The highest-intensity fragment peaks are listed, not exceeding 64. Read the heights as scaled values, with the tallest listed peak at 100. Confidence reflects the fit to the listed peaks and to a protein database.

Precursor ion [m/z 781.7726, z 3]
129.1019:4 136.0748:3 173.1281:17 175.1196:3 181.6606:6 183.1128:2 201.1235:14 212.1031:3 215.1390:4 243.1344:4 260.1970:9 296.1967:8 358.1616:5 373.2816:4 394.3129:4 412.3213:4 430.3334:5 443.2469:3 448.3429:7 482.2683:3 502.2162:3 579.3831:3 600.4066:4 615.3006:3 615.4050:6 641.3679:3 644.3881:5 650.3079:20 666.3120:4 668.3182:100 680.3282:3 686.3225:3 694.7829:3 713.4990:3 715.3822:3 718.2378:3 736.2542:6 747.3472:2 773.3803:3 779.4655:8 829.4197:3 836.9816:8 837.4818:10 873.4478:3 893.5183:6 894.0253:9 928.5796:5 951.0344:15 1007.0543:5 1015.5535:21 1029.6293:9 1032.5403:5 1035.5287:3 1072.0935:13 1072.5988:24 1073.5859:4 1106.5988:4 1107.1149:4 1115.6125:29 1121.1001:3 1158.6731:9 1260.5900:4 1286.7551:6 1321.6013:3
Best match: ISLEDLDSALKETSQLNLILK
Certainty: confident
Elemental formula: C103H179N25O36; Calculated monoisotopic mass: 2342.2945 Da; Mass error: +0.6 ppm; Matched intensity: 51%
Ion assignments:
129.1019 4 y1-H2O
136.0748 3 unknown
173.1281 17 a2
175.1196 3 unknown
181.6606 6 unknown
183.1128 2 b2-H2O
201.1235 14 b2
212.1031 3 unknown
215.1390 4 LE-CO internal
243.1344 4 LE internal
260.1970 9 y2
296.1967 8 b3-H2O
358.1616 5 LED internal
373.2816 4 y3
394.3129 4 unknown
412.3213 4 unknown
430.3334 5 unknown
443.2469 3 b4
448.3429 7 unknown
482.2683 3 unknown
502.2162 3 unknown
579.3831 3 unknown
600.4066 4 y5
615.3006 3 unknown
615.4050 6 unknown
641.3679 3 unknown
644.3881 5 unknown
650.3079 20 unknown
666.3120 4 unknown
668.3182 100 unknown
680.3282 3 unknown
686.3225 3 unknown
694.7829 3 unknown
713.4990 3 y6
715.3822 3 unknown
718.2378 3 unknown
736.2542 6 unknown
747.3472 2 unknown
773.3803 3 unknown
779.4655 8 y14 2+
829.4197 3 unknown
836.9816 8 y15 2+
837.4818 10 y15 2+ M+1
873.4478 3 unknown
893.5183 6 y16 2+
894.0253 9 y16 2+ M+1
928.5796 5 y8
951.0344 15 y17 2+
1007.0543 5 unknown
1015.5535 21 y18 2+
1029.6293 9 y9
1032.5403 5 unknown
1035.5287 3 unknown
1072.0935 13 y19 2+
1072.5988 24 y19 2+ M+1
1073.5859 4 unknown
1106.5988 4 y20-H2O 2+
1107.1149 4 unknown
1115.6125 29 y20 2+
1121.1001 3 unknown
1158.6731 9 y10
1260.5900 4 unknown
1286.7551 6 y11
1321.6013 3 unknown

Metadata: Source organism: Mycobacterium tuberculosis H37Rv. Peptides were generated by digestion with trypsin. Measurements were performed with Orbitrap Eclipse as the instrument.